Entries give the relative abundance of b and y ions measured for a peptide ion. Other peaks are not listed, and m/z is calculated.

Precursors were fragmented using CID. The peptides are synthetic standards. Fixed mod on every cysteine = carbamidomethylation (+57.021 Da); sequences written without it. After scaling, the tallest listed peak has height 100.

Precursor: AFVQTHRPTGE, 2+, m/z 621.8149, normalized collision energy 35
219.113 22 b2+
306.130 4 y3+
318.181 10 b3+
399.199 7 y7++
403.182 62 y4+
463.228 15 y8++
512.762 95 y9++
519.778 24 b9++
547.287 13 b5+
548.288 86 b10++
559.283 72 y5+
586.296 29 y10++
684.346 28 b6+
696.342 63 y6+
797.390 96 y7+
840.448 100 b7+
925.449 52 y8+
1024.517 23 y9+

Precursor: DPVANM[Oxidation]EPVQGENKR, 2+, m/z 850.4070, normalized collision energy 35
383.193 1 b4+
417.257 2 y3+
546.299 1 y4+
602.293 1 y10++
603.321 4 y5+
659.314 2 y11++
694.833 9 y12++
731.379 3 y6+
744.367 5 y13++
773.313 4 b7+
792.894 100 y14++
927.501 16 y8+
1056.543 4 y9+
1097.493 1 b10+
1203.579 2 y10+
1317.622 2 y11+
1388.659 3 y12+

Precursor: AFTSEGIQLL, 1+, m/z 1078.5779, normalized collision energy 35
536.235 2 b5+
543.350 3 y5+
593.257 4 b6+
672.393 4 y6+
706.341 21 b7+
759.425 8 y7+
834.399 25 b8+
860.472 10 y8+
947.483 100 b9+
1007.541 2 y9+